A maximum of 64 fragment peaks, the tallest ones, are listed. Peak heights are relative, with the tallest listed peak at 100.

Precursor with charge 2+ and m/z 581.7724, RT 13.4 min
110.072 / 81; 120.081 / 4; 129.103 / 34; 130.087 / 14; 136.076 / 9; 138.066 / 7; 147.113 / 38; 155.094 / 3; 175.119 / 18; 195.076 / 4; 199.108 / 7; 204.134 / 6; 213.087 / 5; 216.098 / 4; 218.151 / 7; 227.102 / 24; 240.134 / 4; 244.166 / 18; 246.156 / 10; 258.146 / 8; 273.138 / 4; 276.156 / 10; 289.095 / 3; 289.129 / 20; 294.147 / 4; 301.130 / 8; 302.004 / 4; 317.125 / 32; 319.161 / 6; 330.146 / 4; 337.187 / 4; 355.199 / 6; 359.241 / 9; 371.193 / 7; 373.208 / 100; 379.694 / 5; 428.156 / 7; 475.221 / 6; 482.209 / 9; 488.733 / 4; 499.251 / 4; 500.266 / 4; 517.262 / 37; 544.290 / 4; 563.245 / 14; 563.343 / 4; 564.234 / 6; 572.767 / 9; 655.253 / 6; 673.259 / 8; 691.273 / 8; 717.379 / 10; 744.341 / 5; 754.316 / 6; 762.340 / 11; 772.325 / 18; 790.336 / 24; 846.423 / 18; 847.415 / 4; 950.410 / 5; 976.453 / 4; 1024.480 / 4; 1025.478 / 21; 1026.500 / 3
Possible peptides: no reliable match
Neutral mass: 1161.530 Da

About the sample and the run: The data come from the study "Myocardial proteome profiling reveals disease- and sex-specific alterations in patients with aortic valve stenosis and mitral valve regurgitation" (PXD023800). Sampled organism(s): Homo sapiens. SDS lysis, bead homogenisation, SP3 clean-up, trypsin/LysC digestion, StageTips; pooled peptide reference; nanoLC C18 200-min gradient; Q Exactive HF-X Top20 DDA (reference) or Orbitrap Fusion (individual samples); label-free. Conditions of this sample: run type: pooled QC; method: Q Exactive HF-X, label-free data-dependent acquisition, unfractionated. Peptides were generated by digestion with trypsin. The experiment used HCD for fragmentation.